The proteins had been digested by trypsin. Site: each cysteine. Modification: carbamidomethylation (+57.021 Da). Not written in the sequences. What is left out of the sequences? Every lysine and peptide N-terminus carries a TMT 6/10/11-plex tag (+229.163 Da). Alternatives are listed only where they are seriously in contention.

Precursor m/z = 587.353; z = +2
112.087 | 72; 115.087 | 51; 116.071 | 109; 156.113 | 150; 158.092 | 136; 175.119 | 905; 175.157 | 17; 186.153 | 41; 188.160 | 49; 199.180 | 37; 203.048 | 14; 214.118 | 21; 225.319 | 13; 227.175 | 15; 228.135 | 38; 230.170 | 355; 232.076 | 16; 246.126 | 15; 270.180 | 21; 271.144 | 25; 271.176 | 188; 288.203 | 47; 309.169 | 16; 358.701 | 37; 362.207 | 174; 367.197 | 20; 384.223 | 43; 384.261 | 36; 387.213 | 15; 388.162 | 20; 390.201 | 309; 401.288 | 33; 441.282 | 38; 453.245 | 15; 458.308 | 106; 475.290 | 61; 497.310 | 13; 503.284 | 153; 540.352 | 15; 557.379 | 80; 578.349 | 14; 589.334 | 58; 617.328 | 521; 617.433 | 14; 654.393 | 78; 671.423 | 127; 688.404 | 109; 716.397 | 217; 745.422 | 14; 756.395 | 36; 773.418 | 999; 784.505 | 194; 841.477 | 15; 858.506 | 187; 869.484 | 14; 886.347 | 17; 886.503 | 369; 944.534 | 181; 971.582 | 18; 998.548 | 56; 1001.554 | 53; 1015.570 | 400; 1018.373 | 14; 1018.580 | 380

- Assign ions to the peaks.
  112.087 imm. R-NH3
158.092 y1-NH3
175.119 y1
199.180 internal LI-CO
214.118 internal NV
227.175 internal LI
228.135 internal LN
230.170 intact tag
270.180 internal VGL
271.176 y2-NH3
288.203 y2
362.207 a1
384.223 internal LNVG
384.261 y3-NH3
390.201 b1
401.288 y3
441.282 y4-NH3
458.308 y4
475.290 a2
503.284 b2
540.352 y5-NH3
557.379 y5
578.349 prec-H2O 2+
589.334 a3
617.328 b3
654.393 y6-NH3
671.423 y6
688.404 a4
716.397 b4
745.422 a5
756.395 b5-NH3
773.418 b5
784.505 y7
858.506 a6
869.484 b6-NH3
886.503 b6

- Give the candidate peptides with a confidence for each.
  CLNVGLIR
Estimated confidence: 99%

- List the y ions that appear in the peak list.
  y1, y2, y3, y4, y5, y6 and y7.

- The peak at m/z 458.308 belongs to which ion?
  m/z 458.308 is y4: the last 4 residues (GLIR), charge 1+.